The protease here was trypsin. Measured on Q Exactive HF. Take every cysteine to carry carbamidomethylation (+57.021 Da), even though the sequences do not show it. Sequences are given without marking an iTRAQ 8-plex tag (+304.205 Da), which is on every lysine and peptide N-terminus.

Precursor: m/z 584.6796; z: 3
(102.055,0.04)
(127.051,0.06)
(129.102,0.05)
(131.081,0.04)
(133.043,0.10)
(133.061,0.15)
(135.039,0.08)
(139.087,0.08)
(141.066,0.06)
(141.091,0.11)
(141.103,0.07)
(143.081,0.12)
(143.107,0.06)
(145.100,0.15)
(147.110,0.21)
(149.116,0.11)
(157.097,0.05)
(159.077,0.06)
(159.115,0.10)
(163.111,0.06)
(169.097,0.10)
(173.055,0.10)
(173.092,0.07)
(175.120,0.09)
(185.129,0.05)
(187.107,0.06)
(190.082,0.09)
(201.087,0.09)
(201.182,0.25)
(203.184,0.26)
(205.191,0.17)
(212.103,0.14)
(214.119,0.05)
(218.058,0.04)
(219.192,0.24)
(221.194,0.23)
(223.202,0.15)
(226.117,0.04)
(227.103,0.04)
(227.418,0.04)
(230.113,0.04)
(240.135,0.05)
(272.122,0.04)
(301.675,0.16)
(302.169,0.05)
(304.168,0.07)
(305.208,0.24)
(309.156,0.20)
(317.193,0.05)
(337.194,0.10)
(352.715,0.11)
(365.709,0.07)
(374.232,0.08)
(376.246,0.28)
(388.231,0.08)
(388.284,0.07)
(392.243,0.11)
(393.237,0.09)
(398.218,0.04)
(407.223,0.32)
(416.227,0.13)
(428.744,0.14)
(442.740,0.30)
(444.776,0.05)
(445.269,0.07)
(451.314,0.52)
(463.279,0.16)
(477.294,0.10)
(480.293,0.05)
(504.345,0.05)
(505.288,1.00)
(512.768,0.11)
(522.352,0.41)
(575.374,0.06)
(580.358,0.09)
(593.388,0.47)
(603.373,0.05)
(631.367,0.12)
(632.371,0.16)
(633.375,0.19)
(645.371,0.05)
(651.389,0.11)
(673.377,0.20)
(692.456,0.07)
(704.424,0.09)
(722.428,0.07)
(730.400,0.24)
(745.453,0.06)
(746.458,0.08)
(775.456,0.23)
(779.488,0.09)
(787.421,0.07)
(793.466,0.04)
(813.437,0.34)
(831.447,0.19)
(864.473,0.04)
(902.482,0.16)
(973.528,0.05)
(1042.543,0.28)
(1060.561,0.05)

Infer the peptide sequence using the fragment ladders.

Precursor at m/z 584.6796 and 3+, hence neutral mass 1751.017 Da.

y ions read from the C-terminal end; the starting point is water plus a proton (19.018):
y1 451.314: +432.296 = K(+304.21)
y2 522.352: +71.038 = A
y3 593.388: +71.036 = A
y4 692.456: +99.068 = V
y5 779.488: +87.032 = S
Last y ion to MH+: 972.54 = unidentified residues

Reading the b ions from the N-terminus, with a proton (1.007) as the start:
b1 376.246: +375.239 = A with the terminal +304.21
b2 505.288: +129.042 = E
b4 673.377: +168.089 = a gap that fits A + P (order open)
b5 730.400: +57.023 = G
b6 831.447: +101.047 = T
b7 902.482: +71.035 = A
b8 973.528: +71.046 = A

These singly charged ions give only part of the sequence: AE{168.089}GTAASVAAK.

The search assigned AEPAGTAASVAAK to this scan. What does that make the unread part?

PA accounts for the 168.089 gap (calc. 168.090).
Total: 1751.004 Da calculated, 1751.017 Da from the precursor.

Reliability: probable, 90%
Ion assignments: b2 at 505.29 | y1 at 451.31 | y3 at 593.39 | y2 at 522.35 | b6-H2O at 813.44 | b9-H2O at 1042.54 | b1 at 376.25 | tag ion at 305.21 | b5 at 730.40 | b4 at 673.38 | b6 at 831.45 | b7 at 902.48 | internal AGT-H2O at 212.10 | a2 at 477.29 | y5 at 779.49 | y4 at 692.46 | y3-H2O at 575.37 | b8 at 973.53 | y2-H2O at 504.35 | internal PAG at 226.12 | internal AGT at 230.11 | Imm-E at 102.06